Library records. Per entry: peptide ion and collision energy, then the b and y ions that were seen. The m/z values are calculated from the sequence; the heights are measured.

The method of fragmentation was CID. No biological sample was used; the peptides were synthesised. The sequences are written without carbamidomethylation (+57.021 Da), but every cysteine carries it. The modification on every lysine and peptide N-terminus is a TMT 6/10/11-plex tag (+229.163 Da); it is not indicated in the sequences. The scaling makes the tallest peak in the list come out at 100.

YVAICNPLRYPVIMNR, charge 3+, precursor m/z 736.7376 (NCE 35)
289.1619 3 y2+
365.2074 12 y6++
393.2336 25 b1+
420.2024 5 y3+
446.7391 2 y7++
492.3019 17 b2+
524.7897 7 y8++
533.2864 7 y4+
563.3391 32 b3+
581.3317 3 y9++
629.8581 16 y10++
632.3549 7 y5+
658.8710 60 b9++
676.4232 30 b4+
686.8795 12 y11++
729.4076 37 y6+
740.4026 13 b10++
766.8948 8 y12++
788.9290 14 b11++
823.4369 16 y13++
836.4538 17 b5+
838.4632 99 b12++
858.9554 52 y14++
892.4709 51 y7+
895.0052 100 b13++
908.4897 85 y15++
950.4967 37 b6+
960.5255 41 b14++
1017.5469 81 b15++
1160.6335 4 b8+
1161.6561 3 y9+
1316.7346 8 b9+
1479.7980 1 b10+

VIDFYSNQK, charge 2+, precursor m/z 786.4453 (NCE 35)
329.2386 24 b1+
376.2757 10 y1+
442.3227 16 b2+
504.3343 6 y2+
557.3496 100 b3+
618.3773 10 y3+
704.4180 17 b4+
705.4092 28 y4+
867.4814 15 b5+
868.4726 24 y5+
954.5134 5 b6+
1015.5410 91 y6+
1068.5563 5 b7+
1130.5680 27 y7+
1196.6149 8 b8+
1243.6520 35 y8+

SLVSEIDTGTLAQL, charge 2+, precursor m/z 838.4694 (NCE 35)
260.1605 21 y2+
331.1976 17 y3+
430.2863 10 b2+
444.2816 14 y4+
529.3547 45 b3+
545.3293 7 y5+
602.3508 24 y6+
616.3867 52 b4+
703.3985 41 y7+
745.4293 45 b5+
818.4254 45 y8+
858.5134 97 b6+
931.5095 17 y9+
973.5403 59 b7+
1060.5521 7 y10+
1074.5880 48 b8+
1131.6095 17 b9+
1147.5841 21 y11+
1232.6571 48 b10+
1246.6525 7 y12+
1345.7412 69 b11+
1416.7783 100 b12+

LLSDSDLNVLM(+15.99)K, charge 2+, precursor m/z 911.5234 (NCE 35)
343.2543 22 b1+
376.2757 21 y1+
456.3383 26 b2+
523.3112 10 y2+
539.3124 2 y7++
543.3704 10 b3+
636.3952 18 y3+
640.3419 2 y9++
658.3973 100 b4+
683.8579 1 y10++
735.4636 7 y4+
745.4293 7 b5+
849.5065 12 y5+
860.4563 77 b6+
962.5906 44 y6+
973.5403 14 b7+
1077.6176 7 y7+
1087.5833 18 b8+
1164.6495 57 y8+
1186.6517 31 b9+
1279.6765 8 y9+
1299.7357 20 b10+
1366.7085 17 y10+
1446.7711 9 b11+
1479.7926 15 y11+

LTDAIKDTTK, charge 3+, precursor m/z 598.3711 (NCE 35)
188.6415 1 y1++
289.6892 2 y3++
343.2543 8 b1+
376.2757 12 y1+
444.3019 6 b2+
477.3234 7 y2+
525.8316 15 y5++
550.8576 15 b6++
559.3289 80 b3+
578.3711 55 y3+
582.3737 26 y6++
608.3711 36 b7++
617.8922 100 y7++
630.3660 5 b4+
658.8950 9 b8++
675.4056 10 y8++
693.3980 13 y4+
709.4188 7 b9++
725.9295 29 y9++
743.4501 5 b5+
1050.6559 2 y5+
1215.7349 1 b7+

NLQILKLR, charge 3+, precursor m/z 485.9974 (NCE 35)
175.1190 16 y1+
288.2030 3 y2+
323.2341 2 y3++
344.2131 12 b1+
379.7761 6 y4++
436.3181 5 y5++
457.2972 14 b2+
500.3474 7 y6++
556.8895 21 y7++
584.8945 82 b6++
585.3558 76 b3+
641.4366 100 b7++
645.4609 4 y3+
698.4398 23 b4+
758.5450 2 y4+
811.5239 4 b5+
871.6290 2 y5+

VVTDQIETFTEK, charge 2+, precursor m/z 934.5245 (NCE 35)
329.2386 23 b1+
376.2757 54 y1+
428.3070 19 b2+
492.2660 3 y6++
505.3183 13 y2+
529.3547 11 b3+
606.3660 23 y3+
644.3817 100 b4+
670.3508 3 y9++
720.8746 4 y10++
753.4344 21 y4+
770.4088 10 y11++
772.4402 40 b5+
854.4821 40 y5+
885.5243 50 b6+
983.5247 36 y6+
1014.5669 26 b7+
1096.6088 17 y7+
1115.6146 11 b8+
1224.6674 53 y8+
1262.6830 10 b9+
1339.6943 14 y9+
1363.7307 4 b10+
1440.7419 20 y10+
1492.7733 10 b11+
1539.8104 23 y11+

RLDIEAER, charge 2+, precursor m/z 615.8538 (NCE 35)
175.1190 14 y1+
252.6243 2 y4++
304.1616 5 y2+
364.2368 2 b4++
375.1987 83 y3+
386.2713 36 b1+
423.2218 1 y7++
428.7581 14 b5++
464.2767 7 b6++
499.3554 18 b2+
504.2412 13 y4+
528.7980 20 b7++
727.4664 11 b4+
732.3522 15 y6+
845.4363 30 y7+
856.5090 76 b5+
927.5461 8 b6+
1056.5887 100 b7+

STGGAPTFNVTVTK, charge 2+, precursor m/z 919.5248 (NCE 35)
317.2022 5 b1+
376.2757 16 y1+
418.2499 6 b2+
475.2714 10 b3+
477.3234 37 y2+
532.2928 35 b4+
576.3918 22 y3+
603.3300 70 b5+
618.3635 2 y9++
677.4395 40 y4+
700.3827 2 b6+
761.4274 1 y13++
776.5079 12 y5+
801.4304 12 b7+
890.5508 19 y6+
948.4988 9 b8+
1037.6193 11 y7+
1062.5417 18 b9+
1138.6670 5 y8+
1161.6101 21 b10+
1235.7197 100 y9+
1262.6578 12 b11+
1306.7568 8 y10+
1361.7262 15 b12+
1363.7783 9 y11+
1420.7998 13 y12+
1462.7739 13 b13+
1521.8474 9 y13+

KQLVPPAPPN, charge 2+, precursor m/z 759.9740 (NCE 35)
230.1135 5 y2+
327.1663 22 y3+
495.2562 1 y5+
512.8496 4 b5++
561.3760 2 b6++
587.4281 6 b1+
592.3090 72 y6+
596.8945 17 b7++
645.4209 8 b8++
691.3774 2 y7+
693.9473 19 b9++
715.4867 8 b2+
828.5707 4 b3+
927.6392 100 b4+
932.5200 2 y9+
1024.6919 1 b5+
1192.7819 39 b7+
1289.8346 2 b8+